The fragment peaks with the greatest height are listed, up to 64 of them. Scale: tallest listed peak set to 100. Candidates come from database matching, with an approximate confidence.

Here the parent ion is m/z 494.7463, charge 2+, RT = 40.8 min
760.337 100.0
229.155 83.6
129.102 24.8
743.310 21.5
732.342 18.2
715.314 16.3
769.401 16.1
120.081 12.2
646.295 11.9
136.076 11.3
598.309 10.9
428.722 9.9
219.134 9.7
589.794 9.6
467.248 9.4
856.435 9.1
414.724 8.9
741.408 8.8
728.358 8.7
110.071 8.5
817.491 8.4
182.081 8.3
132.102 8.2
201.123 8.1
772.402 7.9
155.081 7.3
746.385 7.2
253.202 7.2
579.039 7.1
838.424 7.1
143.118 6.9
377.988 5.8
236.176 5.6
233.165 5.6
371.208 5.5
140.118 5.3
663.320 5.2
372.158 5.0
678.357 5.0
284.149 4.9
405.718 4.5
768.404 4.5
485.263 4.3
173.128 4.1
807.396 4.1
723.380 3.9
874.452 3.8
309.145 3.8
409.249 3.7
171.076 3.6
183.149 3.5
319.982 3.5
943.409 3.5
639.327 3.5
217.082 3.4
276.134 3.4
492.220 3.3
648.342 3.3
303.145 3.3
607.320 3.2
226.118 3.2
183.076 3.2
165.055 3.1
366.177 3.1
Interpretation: YRDGPGNPL
How sure: 0.98
Modifications: none
Molecular formula: C43H65N13O14
Monoisotopic mass: 987.4774 Da
Error: +0.7 ppm
Share of listed intensity explained: 44%
Bond coverage: 4 of 8
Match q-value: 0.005
Precursor neutral mass: 987.478 Da
Interpreted peaks: y1 132.102, y2 229.155, b4 492.220, b6 646.295, b7 760.337, b2-NH3 303.145, b7-NH3 743.310, b7-NH3++ 372.158, a7 732.342, internal GP 155.081, internal PGNP 366.177, Imm-Y 136.076

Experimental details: The sample was prepared from Homo sapiens. Protease digestion: not performed. Instrument used: Orbitrap Fusion Lumos. Fragmentation used: HCD.